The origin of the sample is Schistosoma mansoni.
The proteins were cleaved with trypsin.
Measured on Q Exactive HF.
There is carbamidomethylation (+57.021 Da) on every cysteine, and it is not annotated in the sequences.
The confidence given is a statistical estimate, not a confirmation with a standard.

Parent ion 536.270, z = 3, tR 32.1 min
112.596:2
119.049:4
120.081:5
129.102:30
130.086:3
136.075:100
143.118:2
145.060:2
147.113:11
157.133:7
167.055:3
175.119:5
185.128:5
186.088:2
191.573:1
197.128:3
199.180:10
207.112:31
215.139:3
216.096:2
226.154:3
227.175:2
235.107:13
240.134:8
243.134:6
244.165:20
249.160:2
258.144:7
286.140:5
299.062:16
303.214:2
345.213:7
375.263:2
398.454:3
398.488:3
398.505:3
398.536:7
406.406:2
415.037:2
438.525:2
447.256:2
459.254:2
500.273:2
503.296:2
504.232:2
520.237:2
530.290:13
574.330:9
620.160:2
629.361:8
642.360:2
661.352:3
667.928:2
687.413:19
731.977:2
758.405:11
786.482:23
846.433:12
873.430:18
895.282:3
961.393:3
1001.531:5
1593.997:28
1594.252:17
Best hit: YALEEKDEVANTPK - 99%
Monoisotopic mass: 1605.7886 Da
Backbone bonds with an ion: 10 of 13
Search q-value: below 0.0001
Precursor neutral mass: 1605.788 Da
Residues whose order the peaks leave open: Y1-A2, L3-E5
Identified fragments:
| m/z | ion |
|---|---|
| 147.113 | y1 |
| 244.165 | y2 |
| 345.213 | y3 |
| 459.254 | y4 |
| 530.290 | y5 |
| 629.361 | y6 |
| 758.405 | y7 |
| 873.430 | y8 |
| 1001.531 | y9 |
| 235.107 | b2 |
| 129.102 | y1-H2O |
| 130.086 | y1-NH3 |
| 226.154 | y2-H2O |
| 207.112 | a2 |
| 157.133 | internal AL-CO |
| 185.128 | internal AL |
| 186.088 | internal AN |
| 215.139 | internal LE-CO |
| 216.096 | internal NT |
| 240.134 | internal EK-H2O |
| 243.134 | internal LE |
| 258.144 | internal EK |
| 500.273 | internal LEEK |
| 136.075 | imm(Y) |
Probable co-eluting peptide: DGIVLAAEKR [z=2] - y1 175.119, b3 286.140, y2 303.214, y4 503.296, y5 574.330, y6 687.413, y7 786.482